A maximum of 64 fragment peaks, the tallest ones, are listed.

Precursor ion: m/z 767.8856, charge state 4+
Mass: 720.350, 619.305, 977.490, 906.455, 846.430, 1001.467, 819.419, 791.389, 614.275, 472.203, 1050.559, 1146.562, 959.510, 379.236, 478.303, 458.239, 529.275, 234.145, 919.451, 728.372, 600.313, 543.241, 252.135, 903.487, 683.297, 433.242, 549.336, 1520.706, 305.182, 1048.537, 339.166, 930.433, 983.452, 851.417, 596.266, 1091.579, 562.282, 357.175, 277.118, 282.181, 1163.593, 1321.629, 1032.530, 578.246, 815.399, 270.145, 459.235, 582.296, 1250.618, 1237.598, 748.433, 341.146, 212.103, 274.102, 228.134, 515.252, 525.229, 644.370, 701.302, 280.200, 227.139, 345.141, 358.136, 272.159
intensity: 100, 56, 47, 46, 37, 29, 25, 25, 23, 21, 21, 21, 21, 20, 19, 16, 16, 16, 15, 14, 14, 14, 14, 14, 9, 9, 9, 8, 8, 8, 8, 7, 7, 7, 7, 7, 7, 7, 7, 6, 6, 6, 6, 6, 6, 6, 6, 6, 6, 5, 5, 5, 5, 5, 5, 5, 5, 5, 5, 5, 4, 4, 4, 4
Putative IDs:
#1 SALWAAQSDAPPLAVAPTASDAASVTGEQASK (0.99)
Modifications: none
Formula: C132H210N36O48
Calculated monoisotopic mass: 3067.5098 Da
Error: +1.1 ppm
Share of listed intensity explained: 64%
Bond coverage: 19 of 31
Organism: Mus musculus
Annotated peaks: y2+ (234.145) | internal APT-H2O (252.135) | internal APT (270.145) | b3+ (272.159) | internal SDA (274.102) | internal PLA (282.181) | y3+ (305.182) | internal ASDA (345.141) | internal PTAS (357.175) | internal APPL (379.236) | y4+ (433.242) | b4+ (458.239) | internal PTASD (472.203) | internal PPLAV (478.303) | b5+ (529.275) | internal PTASDA (543.241) | internal PPLAVA (549.336) | y5+ (562.282) | b6-H2O+ (582.296) | b6+ (600.313) | y6+ (619.305) | y7+ (720.350) | b7+ (728.372) | b8+ (815.399) | y8+ (819.419) | y9+ (906.455) | b9+ (930.433) | y10+ (977.490) | b10-H2O+ (983.452) | b10+ (1001.467) | y11+ (1048.537) | y14+ (1321.629)

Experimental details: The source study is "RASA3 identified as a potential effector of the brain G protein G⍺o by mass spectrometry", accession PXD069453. This sample is of Mus musculus origin. The peptides result from digestion with trypsin. Mass spectrometer used: Q Exactive Plus.